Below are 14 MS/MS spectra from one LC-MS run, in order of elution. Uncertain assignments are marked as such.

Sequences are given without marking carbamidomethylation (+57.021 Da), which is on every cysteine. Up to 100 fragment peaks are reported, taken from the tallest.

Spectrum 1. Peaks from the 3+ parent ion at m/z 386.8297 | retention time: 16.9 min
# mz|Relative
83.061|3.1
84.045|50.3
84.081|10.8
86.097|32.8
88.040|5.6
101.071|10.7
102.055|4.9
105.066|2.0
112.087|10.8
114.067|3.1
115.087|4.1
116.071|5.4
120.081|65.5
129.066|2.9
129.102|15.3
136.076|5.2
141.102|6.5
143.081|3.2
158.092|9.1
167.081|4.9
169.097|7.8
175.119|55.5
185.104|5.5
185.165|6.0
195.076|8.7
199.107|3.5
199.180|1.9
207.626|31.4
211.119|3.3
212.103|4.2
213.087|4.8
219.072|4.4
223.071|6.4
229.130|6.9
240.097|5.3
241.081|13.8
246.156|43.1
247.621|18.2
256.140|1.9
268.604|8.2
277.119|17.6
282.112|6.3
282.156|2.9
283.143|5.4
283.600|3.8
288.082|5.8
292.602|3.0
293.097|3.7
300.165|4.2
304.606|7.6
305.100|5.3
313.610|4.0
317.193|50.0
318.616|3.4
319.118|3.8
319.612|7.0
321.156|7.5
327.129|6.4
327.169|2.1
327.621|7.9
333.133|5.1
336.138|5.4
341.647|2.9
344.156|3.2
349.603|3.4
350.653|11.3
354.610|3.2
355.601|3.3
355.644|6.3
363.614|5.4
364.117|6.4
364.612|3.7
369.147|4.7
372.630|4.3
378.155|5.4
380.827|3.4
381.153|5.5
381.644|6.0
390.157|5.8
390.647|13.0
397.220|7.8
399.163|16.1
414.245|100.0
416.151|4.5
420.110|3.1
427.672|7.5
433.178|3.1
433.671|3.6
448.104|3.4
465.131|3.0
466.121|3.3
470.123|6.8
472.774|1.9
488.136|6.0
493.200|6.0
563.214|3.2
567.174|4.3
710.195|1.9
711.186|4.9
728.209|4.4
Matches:
1. QESNFDPAAR + an aluminium ion in place of three protons (+23.958 Da) (site open), 90%
What each peak is: 175.12 y1 +R, 246.16 y2 +A, 317.19 y3 +A, 414.25 y4 +P, 207.63 y4²⁺, 277.12 y5²⁺ +D[Cation:Al], 350.65 y6²⁺ +F, 158.09 y1-NH3, 229.13 y2-NH3, 300.17 y3-NH3, 397.22 y4-NH3, 268.60 y5-NH3²⁺, 341.65 y6-H2O²⁺, 399.16 y7-NH3²⁺, 240.10 b2-H2O, 241.08 b2-NH3, 327.13 b3-H2O, 728.21 b6-NH3, 101.07 a1, 380.83 parent-H2O³⁺, 381.15 parent-NH3³⁺, 115.09 internal-AA-CO, 141.10 internal-PA-CO, 143.08 internal-AA, 169.10 internal-PA, 488.14 internal-SNFD[Cation:Al], 84.05 immonium E-H2O, 102.06 immonium E, 112.09 immonium R-NH3, 120.08 immonium F

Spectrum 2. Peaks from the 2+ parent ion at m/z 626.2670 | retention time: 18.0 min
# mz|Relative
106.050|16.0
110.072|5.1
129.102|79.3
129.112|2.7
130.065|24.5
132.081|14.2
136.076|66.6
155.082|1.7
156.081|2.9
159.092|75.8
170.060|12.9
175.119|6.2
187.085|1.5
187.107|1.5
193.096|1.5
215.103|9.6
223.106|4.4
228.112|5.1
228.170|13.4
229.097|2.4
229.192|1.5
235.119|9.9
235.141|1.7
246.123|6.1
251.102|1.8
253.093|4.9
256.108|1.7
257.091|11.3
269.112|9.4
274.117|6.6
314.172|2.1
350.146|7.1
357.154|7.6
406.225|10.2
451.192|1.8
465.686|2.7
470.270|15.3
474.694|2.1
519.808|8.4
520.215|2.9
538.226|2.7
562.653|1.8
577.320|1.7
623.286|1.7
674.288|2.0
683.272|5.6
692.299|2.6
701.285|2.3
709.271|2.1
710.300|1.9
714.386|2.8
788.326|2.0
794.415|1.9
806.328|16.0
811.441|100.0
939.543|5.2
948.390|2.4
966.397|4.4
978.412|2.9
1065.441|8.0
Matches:
1. WSTAPHDTSYS, 90%
Intensity explained: 38%
Stretches of unproven order: T3-A4, H6-S9
What each peak is: 106.05 y1 +S, 269.11 y2 +Y, 709.27 y6, 806.33 y7 +P, 978.41 y9 +TA, 1065.44 y10 +S, 274.12 b2 +WS, 251.10 y2-H2O, 256.11 b2-H2O, 357.15 b3-H2O, 246.12 a2, 350.15 internal-PHD, 451.19 internal-PHDT, 538.23 internal-PHDTS, 701.29 internal-PHDTSY, 110.07 immonium H, 136.08 immonium Y, 159.09 immonium W

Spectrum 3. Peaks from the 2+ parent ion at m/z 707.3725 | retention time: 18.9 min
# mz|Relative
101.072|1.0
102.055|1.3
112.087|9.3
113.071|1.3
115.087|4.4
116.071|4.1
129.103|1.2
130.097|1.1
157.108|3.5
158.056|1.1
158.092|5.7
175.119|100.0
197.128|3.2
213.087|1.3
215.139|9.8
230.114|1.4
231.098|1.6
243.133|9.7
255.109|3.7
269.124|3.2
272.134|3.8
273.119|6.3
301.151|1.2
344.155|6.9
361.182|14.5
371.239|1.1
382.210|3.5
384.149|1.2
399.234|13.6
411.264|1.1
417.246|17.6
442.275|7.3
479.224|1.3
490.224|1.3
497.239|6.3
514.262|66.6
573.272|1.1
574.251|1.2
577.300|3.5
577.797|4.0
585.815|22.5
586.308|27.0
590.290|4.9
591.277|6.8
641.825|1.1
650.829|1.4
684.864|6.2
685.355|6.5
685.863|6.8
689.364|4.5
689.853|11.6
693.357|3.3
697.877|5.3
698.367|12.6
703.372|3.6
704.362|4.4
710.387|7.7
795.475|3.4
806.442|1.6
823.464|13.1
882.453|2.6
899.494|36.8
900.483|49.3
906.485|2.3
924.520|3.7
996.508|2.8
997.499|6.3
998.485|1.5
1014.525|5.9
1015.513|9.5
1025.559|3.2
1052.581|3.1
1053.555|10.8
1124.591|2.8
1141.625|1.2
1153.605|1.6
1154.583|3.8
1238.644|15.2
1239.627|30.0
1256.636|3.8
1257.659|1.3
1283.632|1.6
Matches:
1. LERDPVITQ[Deamidated]ADR, 99%
Intensity explained: 71%
Stretches of unproven order: P5-V6
What each peak is: 175.12 y1 +R, 361.18 y3 +AD, 490.22 y4 +Q[Deamidated], 591.28 y5 +T, 704.36 y6 +I, 900.48 y8 +PV, 1015.51 y9 +D, 586.31 y10²⁺ +R, 650.83 y11²⁺ +E, 243.13 b2 +LE, 399.23 b3 +R, 514.26 b4 +D, 710.39 b6 +PV, 823.46 b7 +I, 924.52 b8 +T, 1053.56 b9 +Q[Deamidated], 1124.59 b10 +A, 1239.63 b11 +D, 157.11 y1-H2O, 158.09 y1-NH3, 272.13 y2-H2O, 273.12 y2-NH3, 344.16 y3-NH3, 573.27 y5-H2O, 574.25 y5-NH3, 882.45 y8-H2O, 997.50 y9-H2O, 998.49 y9-NH3, 1153.61 y10-H2O, 1154.58 y10-NH3, 577.30 y10-H2O²⁺, 577.80 y10-NH3²⁺, 1283.63 y11-NH3, 641.83 y11-H2O²⁺, 382.21 b3-NH3, 497.24 b4-NH3, 693.36 b6-NH3, 806.44 b7-NH3, 215.14 a2, 371.24 a3, 795.48 a7, 1025.56 a9, 698.37 parent-H2O²⁺, 197.13 internal-PV, 213.09 internal-DP, 231.10 internal-TQ[Deamidated], 102.06 immonium E, 112.09 immonium R-NH3

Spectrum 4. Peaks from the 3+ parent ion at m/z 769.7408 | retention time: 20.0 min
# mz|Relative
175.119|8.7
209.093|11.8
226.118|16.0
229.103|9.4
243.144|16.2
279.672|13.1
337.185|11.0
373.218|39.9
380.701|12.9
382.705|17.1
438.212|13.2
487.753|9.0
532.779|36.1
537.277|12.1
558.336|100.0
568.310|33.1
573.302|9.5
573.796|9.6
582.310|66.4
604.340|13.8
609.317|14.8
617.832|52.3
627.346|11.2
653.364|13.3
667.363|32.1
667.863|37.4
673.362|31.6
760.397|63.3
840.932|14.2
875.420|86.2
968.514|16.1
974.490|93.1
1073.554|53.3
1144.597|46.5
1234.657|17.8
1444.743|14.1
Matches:
1. NKEAALHVSNVAVVDSN[Deamidated]GKPTR, 99%
Intensity explained: 92%
Stretches of unproven order: N1-K2, A4-L6, S9-N10, G18-K19, P20-T21
What each peak is: 175.12 y1 +R, 373.22 y3 +PT, 558.34 y5 +GK, 279.67 y5²⁺, 673.36 y6 +N[Deamidated], 337.19 y6²⁺, 760.40 y7 +S, 380.70 y7²⁺, 875.42 y8 +D, 438.21 y8²⁺, 974.49 y9 +V, 487.75 y9²⁺, 1073.55 y10 +V, 537.28 y10²⁺, 1144.60 y11 +A, 1444.74 y14 +SNV, 840.93 y16²⁺ +HV, 968.51 y19²⁺ +AAL, 243.14 b2 +NK, 627.35 b6, 382.71 b7²⁺ +H, 532.78 b10²⁺ +VSN, 582.31 b11²⁺ +V, 1234.66 b12 +A, 617.83 b12²⁺, 667.36 b13²⁺ +V, 226.12 b2-NH3, 573.30 b11-H2O²⁺, 573.80 b11-NH3²⁺, 609.32 b12-NH3²⁺, 667.86 b13²⁺+i

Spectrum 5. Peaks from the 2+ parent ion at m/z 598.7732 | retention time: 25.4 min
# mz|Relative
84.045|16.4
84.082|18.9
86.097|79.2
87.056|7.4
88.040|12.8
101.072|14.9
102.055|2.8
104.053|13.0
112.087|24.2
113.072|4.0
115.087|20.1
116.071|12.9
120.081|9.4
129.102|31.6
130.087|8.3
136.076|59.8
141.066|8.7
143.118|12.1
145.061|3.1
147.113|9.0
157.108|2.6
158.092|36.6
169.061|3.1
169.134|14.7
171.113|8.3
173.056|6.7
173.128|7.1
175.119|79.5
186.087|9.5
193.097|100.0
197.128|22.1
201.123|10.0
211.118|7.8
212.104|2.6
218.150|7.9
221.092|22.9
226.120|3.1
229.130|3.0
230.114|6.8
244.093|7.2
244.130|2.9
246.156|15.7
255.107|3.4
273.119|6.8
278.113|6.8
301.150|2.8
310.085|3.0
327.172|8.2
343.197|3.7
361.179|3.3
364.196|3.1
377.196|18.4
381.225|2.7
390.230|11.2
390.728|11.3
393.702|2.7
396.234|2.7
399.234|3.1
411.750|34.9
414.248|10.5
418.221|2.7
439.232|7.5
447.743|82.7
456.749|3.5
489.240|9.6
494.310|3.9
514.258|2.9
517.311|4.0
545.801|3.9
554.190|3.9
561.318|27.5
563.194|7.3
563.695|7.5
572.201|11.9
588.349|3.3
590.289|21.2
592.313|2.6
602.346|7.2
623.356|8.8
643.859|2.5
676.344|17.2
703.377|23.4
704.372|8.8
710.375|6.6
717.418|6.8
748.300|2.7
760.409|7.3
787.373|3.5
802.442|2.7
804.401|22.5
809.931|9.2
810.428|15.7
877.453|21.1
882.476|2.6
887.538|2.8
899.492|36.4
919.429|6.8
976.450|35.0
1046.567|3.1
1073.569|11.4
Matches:
1. GYGDQDLAMRA, 99%
Intensity explained: 37%
Stretches of unproven order: G1-Y2, L7-A8, R10-A11
What each peak is: 246.16 y2 +RA, 377.20 y3 +M, 561.32 y5 +LA, 676.34 y6 +D, 804.40 y7 +Q, 919.43 y8 +D, 976.45 y9 +G, 221.09 b2 +GY, 278.11 b3 +G, 229.13 y2-NH3, 787.37 y7-NH3, 393.70 y7-H2O²⁺, 193.10 a2, 84.05 immonium Q-NH3, 86.10 immonium L/I, 88.04 immonium D, 101.07 immonium Q, 104.05 immonium M, 112.09 immonium R-NH3, 136.08 immonium Y

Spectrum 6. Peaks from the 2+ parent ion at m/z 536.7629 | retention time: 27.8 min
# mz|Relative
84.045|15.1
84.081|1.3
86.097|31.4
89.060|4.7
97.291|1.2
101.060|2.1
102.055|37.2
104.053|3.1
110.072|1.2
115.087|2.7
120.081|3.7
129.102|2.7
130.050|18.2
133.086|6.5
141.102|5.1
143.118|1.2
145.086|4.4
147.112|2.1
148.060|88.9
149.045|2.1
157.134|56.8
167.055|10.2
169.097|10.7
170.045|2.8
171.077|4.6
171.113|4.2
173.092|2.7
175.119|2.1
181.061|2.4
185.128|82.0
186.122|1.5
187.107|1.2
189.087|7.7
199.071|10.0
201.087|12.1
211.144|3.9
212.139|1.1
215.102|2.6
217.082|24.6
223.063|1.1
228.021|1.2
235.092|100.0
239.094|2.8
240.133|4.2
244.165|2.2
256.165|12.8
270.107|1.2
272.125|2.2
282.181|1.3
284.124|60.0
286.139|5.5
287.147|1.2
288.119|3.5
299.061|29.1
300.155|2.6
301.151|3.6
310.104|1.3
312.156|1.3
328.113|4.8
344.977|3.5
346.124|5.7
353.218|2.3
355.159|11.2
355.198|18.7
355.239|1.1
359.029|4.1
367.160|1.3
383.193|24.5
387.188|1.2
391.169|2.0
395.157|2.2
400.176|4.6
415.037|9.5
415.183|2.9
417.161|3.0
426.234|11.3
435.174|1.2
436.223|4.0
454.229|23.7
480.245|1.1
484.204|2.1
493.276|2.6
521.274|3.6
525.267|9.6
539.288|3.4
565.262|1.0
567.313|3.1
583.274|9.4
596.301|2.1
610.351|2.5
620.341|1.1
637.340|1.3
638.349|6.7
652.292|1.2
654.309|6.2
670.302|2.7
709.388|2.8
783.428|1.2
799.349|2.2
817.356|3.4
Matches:
1. ALAPADVAESE, 99%
Intensity explained: 75%
Stretches of unproven order: A1-L2, A5-D6
What each peak is: 148.06 y1 +E, 235.09 y2 +S, 435.17 y4 +AE, 817.36 y8, 185.13 b2 +AL, 256.17 b3 +A, 353.22 b4 +P, 539.29 b6 +AD, 638.35 b7 +V, 709.39 b8 +A, 130.05 y1-H2O, 217.08 y2-H2O, 346.12 y3-H2O, 417.16 y4-H2O, 799.35 y8-H2O, 521.27 b6-H2O, 620.34 b7-H2O, 157.13 a2, 141.10 internal-AP-CO, 143.12 internal-VA-CO, 169.10 internal-AP, 171.11 internal-VA, 173.09 internal-AE-CO, 187.11 internal-DV-CO, 201.09 internal-AE, 215.10 internal-DV, 240.13 internal-APA, 270.11 internal-AES-H2O, 282.18 internal-LAP, 284.12 internal-PAD, 286.14 internal-ADV, 288.12 internal-AES, 300.16 internal-VAE, 355.16 internal-APAD, 383.19 internal-PADV, 387.19 internal-VAES, 415.18 internal-DVAE, 454.23 internal-PADVA, 583.27 internal-PADVAE, 84.05 immonium E-H2O, 86.10 immonium L/I, 102.06 immonium E

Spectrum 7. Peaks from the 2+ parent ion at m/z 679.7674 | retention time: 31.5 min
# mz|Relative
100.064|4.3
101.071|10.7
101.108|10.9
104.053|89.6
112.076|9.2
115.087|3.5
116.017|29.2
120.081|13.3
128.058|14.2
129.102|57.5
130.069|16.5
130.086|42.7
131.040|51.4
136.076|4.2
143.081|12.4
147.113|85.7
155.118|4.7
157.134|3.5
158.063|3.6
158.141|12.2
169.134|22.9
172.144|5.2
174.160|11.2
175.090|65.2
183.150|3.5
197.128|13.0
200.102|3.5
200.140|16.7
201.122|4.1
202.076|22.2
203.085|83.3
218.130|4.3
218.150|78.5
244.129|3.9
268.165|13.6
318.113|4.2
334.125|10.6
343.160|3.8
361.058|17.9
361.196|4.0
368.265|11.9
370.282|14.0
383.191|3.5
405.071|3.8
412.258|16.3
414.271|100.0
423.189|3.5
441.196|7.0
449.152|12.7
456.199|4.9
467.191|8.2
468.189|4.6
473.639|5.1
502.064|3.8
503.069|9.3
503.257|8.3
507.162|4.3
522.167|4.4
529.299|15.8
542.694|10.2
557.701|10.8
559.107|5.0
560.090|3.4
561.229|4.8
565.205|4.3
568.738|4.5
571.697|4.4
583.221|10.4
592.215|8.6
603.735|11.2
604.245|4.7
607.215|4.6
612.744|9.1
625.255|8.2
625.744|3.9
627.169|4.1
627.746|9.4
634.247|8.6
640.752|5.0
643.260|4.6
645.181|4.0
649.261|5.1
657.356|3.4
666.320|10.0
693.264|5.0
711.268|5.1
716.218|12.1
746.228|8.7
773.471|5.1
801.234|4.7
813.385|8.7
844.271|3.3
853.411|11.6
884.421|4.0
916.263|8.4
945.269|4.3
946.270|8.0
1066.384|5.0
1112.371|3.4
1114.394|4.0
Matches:
1. MAMDSLQDPVAK and an iron(III) ion in place of three protons (+52.911 Da), position not fixed by the fragments, 90%
What each peak is: 147.11 y1 +K, 218.15 y2 +A, 414.27 y4 +PV, 529.30 y5 +D, 657.36 y6 +Q, 203.09 b2 +MA, 334.13 b3 +M, 502.06 b4 +D[Cation:Fe], 945.27 b8, 129.10 y1-H2O, 130.09 y1-NH3, 200.14 y2-H2O, 201.12 y2-NH3, 175.09 a2, 169.13 internal-PV-CO, 197.13 internal-PV, 268.17 internal-PVA, 383.19 internal-DPVA, 101.07 immonium Q, 101.11 immonium K, 104.05 immonium M

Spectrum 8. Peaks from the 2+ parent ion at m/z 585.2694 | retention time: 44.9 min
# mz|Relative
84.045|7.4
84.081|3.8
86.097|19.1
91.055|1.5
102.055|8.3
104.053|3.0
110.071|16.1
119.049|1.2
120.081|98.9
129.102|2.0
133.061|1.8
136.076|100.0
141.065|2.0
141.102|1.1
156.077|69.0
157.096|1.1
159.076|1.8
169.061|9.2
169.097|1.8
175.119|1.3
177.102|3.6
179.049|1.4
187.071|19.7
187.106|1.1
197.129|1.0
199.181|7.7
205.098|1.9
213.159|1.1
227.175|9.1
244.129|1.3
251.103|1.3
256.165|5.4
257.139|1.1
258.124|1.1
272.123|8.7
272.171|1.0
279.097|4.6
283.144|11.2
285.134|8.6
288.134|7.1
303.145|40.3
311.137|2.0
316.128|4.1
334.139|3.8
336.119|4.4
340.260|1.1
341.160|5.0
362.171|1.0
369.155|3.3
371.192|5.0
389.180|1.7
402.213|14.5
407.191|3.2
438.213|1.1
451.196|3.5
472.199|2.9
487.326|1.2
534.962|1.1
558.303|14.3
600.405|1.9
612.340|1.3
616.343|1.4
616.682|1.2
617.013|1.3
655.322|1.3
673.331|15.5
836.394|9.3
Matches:
1. EGFYDGVVFH, 99%
Intensity explained: 83%
Stretches of unproven order: E1-G2, G6-V7
What each peak is: 156.08 y1 +H, 303.15 y2 +F, 402.21 y3 +V, 558.30 y5 +GV, 673.33 y6 +D, 836.39 y7 +Y, 187.07 b2 +EG, 334.14 b3 +F, 285.13 y2-H2O, 655.32 y6-H2O, 169.06 b2-H2O, 316.13 b3-H2O, 102.06 a1, 159.08 a2, 129.10 internal-GV-CO, 157.10 internal-GV, 177.10 internal-GF-CO, 205.10 internal-GF, 251.10 internal-YD-CO, 256.17 internal-GVV, 272.12 internal-DGV, 279.10 internal-YD, 283.14 internal-FY-CO, 311.14 internal-FY, 336.12 internal-YDG, 371.19 internal-DGVV, 84.05 immonium E-H2O, 110.07 immonium H, 120.08 immonium F, 136.08 immonium Y

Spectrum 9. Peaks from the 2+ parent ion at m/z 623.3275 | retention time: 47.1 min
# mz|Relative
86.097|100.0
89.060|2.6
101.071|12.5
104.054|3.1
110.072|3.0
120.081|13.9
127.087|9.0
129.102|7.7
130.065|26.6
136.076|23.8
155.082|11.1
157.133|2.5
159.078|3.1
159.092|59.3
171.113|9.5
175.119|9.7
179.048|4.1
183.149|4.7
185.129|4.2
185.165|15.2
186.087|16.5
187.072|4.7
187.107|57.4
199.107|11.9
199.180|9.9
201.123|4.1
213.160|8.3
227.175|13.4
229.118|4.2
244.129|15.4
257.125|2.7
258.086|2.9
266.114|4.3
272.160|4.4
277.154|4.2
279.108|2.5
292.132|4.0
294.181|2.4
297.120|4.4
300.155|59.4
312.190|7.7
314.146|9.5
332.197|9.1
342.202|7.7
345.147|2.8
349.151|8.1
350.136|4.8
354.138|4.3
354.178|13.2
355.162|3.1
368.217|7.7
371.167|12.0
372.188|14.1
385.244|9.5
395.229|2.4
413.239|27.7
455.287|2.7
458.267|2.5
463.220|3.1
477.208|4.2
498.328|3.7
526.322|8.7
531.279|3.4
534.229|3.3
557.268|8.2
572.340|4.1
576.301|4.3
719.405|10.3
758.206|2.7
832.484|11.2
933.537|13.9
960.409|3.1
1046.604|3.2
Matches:
1. ADILLYGQQGPA, 99%
Intensity explained: 61%
Stretches of unproven order: A1-D2, G7-Q8, P11-A12
What each peak is: 187.11 y2 +PA, 244.13 y3 +G, 372.19 y4 +Q, 557.27 y6 +GQ, 187.07 b2 +AD, 300.16 b3 +I, 413.24 b4 +L, 526.32 b5 +L, 354.18 y4-H2O, 355.16 y4-NH3, 395.23 b4-H2O, 159.08 a2, 272.16 a3, 385.24 a4, 498.33 a5, 127.09 internal-GP-CO, 155.08 internal-GP, 186.09 internal-GQ, 199.18 internal-IL-CO, 201.12 internal-DI-CO, 227.18 internal-IL, 229.12 internal-DI, 257.13 internal-QQ, 277.15 internal-LY, 314.15 internal-GQQ, 342.20 internal-DIL, 349.15 internal-YGQ, 371.17 internal-GQQG, 455.29 internal-DILL, 477.21 internal-YGQQ, 86.10 immonium L/I, 101.07 immonium Q, 136.08 immonium Y

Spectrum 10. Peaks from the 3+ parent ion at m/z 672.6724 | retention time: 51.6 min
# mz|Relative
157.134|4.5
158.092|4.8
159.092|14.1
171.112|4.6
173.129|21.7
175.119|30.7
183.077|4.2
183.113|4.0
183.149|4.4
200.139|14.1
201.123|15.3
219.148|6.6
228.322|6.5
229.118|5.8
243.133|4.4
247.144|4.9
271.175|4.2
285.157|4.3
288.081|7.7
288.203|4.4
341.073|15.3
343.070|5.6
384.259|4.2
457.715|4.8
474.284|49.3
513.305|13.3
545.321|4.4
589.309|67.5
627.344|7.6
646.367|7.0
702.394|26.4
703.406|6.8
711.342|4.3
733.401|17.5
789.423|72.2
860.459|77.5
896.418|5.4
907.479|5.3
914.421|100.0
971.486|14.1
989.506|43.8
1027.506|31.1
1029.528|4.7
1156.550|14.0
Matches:
1. KALAENN[Deamidated]GDIEASIDWLR, 90%
Intensity explained: 86%
Stretches of unproven order: K1-A2, L3-A4, N7-D9
What each peak is: 175.12 y1 +R, 288.20 y2 +L, 474.28 y3 +W, 589.31 y4 +D, 702.39 y5 +I, 789.42 y6 +S, 860.46 y7 +A, 989.51 y8 +E, 200.14 b2 +KA, 384.26 b4 +LA, 513.31 b5 +E, 627.34 b6 +N, 914.42 b9 +N[Deamidated]GD, 457.72 b9²⁺, 1027.51 b10 +I, 1156.55 b11 +E, 158.09 y1-NH3, 271.18 y2-NH3, 971.49 y8-H2O, 183.11 b2-NH3, 896.42 b9-H2O, 173.13 internal-SI-CO, 201.12 internal-SI, 229.12 internal-DI, 243.13 internal-IE, 288.08 internal-N[Deamidated]GD, 159.09 immonium W

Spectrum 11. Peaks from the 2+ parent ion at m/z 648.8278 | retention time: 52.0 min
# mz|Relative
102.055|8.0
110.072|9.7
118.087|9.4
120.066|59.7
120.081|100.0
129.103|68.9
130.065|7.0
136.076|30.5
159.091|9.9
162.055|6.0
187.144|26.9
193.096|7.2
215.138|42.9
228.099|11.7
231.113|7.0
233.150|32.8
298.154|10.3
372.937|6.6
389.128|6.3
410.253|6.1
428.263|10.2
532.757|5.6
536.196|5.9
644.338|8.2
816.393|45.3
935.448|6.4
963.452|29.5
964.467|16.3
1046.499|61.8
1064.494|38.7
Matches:
1. KWLTDGDFTLT, 99%
Intensity explained: 71%
Stretches of unproven order: K1-L3, T4-D5, G6-D7
What each peak is: 120.07 y1 +T, 233.15 y2 +L, 428.26 b3 +KWL, 644.34 b5 +TD, 816.39 b7 +GD, 963.45 b8 +F, 1064.49 b9 +T, 532.76 b9²⁺, 102.06 y1-H2O, 215.14 y2-H2O, 964.47 y9-H2O, 298.15 b2-NH3, 410.25 b3-H2O, 1046.50 b9-H2O, 389.13 internal-TDGD, 120.08 immonium F, 159.09 immonium W

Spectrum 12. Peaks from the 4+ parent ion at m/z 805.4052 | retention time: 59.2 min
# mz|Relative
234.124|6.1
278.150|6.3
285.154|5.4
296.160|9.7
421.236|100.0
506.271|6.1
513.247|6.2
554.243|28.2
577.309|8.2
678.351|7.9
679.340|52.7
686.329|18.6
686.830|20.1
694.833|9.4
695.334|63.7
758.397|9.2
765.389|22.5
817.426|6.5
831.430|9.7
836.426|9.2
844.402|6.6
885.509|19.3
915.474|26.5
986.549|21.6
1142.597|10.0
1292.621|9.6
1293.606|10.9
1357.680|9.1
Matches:
1. RKGMDTLALPM[Oxidation]VANFPAPPTEEASTAIW[Dioxidation]R, 35%
2. anything else, 65%
What each peak is: 506.27 y3 +IW[Dioxidation]R, 577.31 y4 +A, 678.35 y5 +T, 765.39 y6 +S, 836.43 y7 +A, 1292.62 y11, 695.33 y12²⁺ +P, 986.55 b9, 831.43 b15²⁺, 915.47 b17²⁺ +PA, 686.33 y12-H2O²⁺, 686.83 y12-NH3²⁺, 844.40 y15-NH3²⁺, 278.15 internal-PPT-H2O, 285.15 internal-VAN, 296.16 internal-PPT, 554.24 internal-PPTEE

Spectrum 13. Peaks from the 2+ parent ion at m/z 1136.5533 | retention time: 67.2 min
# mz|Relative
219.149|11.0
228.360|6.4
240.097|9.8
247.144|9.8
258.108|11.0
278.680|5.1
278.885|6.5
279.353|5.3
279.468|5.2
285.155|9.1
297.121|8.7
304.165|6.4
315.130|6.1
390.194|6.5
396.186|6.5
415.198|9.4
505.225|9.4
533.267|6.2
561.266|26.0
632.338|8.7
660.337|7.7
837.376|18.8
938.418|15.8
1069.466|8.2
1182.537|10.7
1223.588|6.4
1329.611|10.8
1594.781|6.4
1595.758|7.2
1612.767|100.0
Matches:
1. FVEQGVPSVFLMTGFQN[Deamidated]GGEK, 98%
Intensity explained: 83%
Stretches of unproven order: F1-V2, E3-G5, P7-V9, G14-Q16, G18-K21
What each peak is: 390.19 y4, 505.23 y5 +N[Deamidated], 837.38 y8 +GFQ, 938.42 y9 +T, 1069.47 y10 +M, 1182.54 y11 +L, 1329.61 y12 +F, 1612.77 y15 +PSV, 247.14 b2 +FV, 561.27 b5 +EQG, 660.34 b6 +V, 1594.78 y15-H2O, 1595.76 y15-NH3, 219.15 a2, 632.34 a6, 240.10 internal-EQ-H2O, 258.11 internal-EQ, 285.16 internal-QGV, 297.12 internal-EQG-H2O, 315.13 internal-EQG

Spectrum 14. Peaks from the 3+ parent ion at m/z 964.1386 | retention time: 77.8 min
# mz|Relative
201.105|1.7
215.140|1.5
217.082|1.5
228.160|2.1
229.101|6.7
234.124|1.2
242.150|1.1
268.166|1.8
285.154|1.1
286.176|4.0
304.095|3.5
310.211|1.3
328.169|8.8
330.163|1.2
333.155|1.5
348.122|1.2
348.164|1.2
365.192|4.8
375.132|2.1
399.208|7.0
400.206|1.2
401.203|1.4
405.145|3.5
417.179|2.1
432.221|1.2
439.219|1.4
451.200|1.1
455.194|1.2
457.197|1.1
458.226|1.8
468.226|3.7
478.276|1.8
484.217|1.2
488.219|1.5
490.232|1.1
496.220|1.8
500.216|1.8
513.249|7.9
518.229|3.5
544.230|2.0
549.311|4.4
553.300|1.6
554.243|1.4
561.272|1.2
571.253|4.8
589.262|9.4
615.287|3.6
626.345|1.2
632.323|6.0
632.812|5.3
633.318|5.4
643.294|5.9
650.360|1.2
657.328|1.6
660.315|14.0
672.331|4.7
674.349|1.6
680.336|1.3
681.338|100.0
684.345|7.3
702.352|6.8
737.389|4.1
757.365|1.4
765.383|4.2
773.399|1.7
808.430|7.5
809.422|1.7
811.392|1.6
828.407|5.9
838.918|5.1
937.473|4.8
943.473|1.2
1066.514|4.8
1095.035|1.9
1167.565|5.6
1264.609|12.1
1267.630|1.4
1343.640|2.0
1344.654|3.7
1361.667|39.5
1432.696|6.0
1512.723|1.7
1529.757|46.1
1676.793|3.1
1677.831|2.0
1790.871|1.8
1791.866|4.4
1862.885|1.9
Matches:
1. GMDTLALPMVANFPAPPTEEASTAIW[Trp->Kynurenin]R, 90%
Intensity explained: 83%
Stretches of unproven order: G1-D3, P8-A11, W26-R27
What each peak is: 365.19 y2 +W[Trp->Kynurenin]R, 478.28 y3 +I, 549.31 y4 +A, 650.36 y5 +T, 737.39 y6 +S, 808.43 y7 +A, 937.47 y8 +E, 1066.51 y9 +E, 1167.57 y10 +T, 1264.61 y11 +P, 632.81 y11²⁺, 681.34 y12²⁺ +P, 1432.70 y13 +A, 765.38 y14²⁺ +P, 838.92 y15²⁺ +F, 1790.87 y16 +N, 1095.04 y20²⁺, 304.10 b3 +GMD, 405.15 b4 +T, 518.23 b5 +L, 589.26 b6 +A, 702.35 b7 +L, 1361.67 b13, 1529.76 b15 +PA, 348.16 y2-NH3, 672.33 y12-H2O²⁺, 500.22 b5-H2O, 571.25 b6-H2O, 684.35 b7-H2O, 1343.64 b13-H2O, 1512.72 b15-NH3, 490.23 a5, 561.27 a6, 674.35 a7, 201.11 internal-PM-CO, 215.14 internal-TL, 217.08 internal-DT, 229.10 internal-PM, 268.17 internal-TLA-H2O, 285.15 internal-VAN, 286.18 internal-TLA, 328.17 internal-PMV, 330.16 internal-DTL, 333.16 internal-ANF, 348.12 internal-MDT, 399.21 internal-PMVA, 401.20 internal-DTLA, 432.22 internal-VANF, 513.25 internal-PMVAN, 554.24 internal-PPTEE, 660.32 internal-PMVANF, 633.32 y11²⁺+i

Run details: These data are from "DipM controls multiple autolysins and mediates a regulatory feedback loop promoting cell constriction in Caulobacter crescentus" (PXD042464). Sample source (organism): Caulobacter vibrioides. Experimental condition: strain: NA1000 derivative; material: cells; extract: anti-FLAG co-immunoprecipitation after formaldehyde crosslinking. The peptides result from digestion with trypsin. The measurements used Q Exactive Plus as the mass spectrometer and HCD for fragmentation.